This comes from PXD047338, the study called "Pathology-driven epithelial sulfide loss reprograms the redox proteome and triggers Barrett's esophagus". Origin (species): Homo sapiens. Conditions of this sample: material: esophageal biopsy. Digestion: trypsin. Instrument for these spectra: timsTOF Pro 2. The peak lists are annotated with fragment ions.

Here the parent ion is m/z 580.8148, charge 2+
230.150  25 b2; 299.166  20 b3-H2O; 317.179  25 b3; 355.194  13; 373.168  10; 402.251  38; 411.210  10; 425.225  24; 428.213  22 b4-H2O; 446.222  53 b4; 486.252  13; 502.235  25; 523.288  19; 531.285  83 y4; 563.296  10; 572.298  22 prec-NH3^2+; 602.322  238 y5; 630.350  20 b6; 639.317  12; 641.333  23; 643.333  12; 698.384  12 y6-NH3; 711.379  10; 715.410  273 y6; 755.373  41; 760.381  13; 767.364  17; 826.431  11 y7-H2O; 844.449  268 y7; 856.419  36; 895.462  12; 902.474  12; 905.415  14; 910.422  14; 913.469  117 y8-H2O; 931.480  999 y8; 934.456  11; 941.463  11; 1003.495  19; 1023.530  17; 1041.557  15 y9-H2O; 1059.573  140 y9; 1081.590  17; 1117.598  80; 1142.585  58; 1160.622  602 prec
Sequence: TKSEIAELNR
Posterior probability: 99%
Modified residues: none; Calculated monoisotopic mass: 1159.6197 Da; Mass error: -4.0 ppm; Explained intensity: 83%; Cleavages seen: 6 of 9; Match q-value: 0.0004; Species: Homo sapiens; Neutral mass: 1159.615 Da; Peptide ends: one end was not made by the enzyme